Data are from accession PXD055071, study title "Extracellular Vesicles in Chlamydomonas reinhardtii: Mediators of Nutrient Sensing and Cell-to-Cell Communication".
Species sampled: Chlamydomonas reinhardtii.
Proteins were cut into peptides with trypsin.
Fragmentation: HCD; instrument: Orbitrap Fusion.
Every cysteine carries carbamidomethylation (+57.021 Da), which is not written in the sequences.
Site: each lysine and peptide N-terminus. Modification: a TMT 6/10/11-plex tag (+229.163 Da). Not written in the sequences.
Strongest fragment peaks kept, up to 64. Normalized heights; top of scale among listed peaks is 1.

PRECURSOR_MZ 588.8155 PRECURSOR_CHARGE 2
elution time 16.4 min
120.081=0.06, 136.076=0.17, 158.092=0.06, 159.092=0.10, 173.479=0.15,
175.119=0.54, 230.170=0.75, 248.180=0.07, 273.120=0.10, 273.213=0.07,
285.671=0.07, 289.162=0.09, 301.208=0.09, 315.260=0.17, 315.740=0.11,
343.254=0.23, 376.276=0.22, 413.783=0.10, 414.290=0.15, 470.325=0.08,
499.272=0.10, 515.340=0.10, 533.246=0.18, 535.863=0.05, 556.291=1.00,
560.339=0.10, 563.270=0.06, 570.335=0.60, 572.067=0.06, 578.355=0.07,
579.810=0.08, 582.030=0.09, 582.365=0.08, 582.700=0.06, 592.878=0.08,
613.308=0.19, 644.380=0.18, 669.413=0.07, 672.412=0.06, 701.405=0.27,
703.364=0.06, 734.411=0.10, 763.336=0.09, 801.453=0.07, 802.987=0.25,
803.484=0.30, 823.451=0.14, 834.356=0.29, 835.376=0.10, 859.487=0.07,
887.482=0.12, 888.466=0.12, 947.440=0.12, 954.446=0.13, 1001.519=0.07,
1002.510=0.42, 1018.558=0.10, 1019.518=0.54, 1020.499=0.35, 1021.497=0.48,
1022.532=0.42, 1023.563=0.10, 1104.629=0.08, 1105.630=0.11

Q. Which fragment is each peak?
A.
y1-NH3 158.092
imm W 159.092
y1 175.119
intact tag 230.170
y2-NH3 273.120
a1 315.260
b1 343.254
b2 414.290
b3 515.340
y4 533.246
parent-H2O 2+ 579.810
b4 644.380
b5 701.405
y6 763.336
a6 859.487
b6 887.482
b7 1002.510

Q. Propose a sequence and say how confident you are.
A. IATEGWDR (very strong, 99%)

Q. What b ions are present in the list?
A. b1, b2, b3, b4, b5, b6 and b7.

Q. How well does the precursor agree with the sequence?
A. Taking 588.8142 as the calculated m/z, the error equals +2.3 ppm.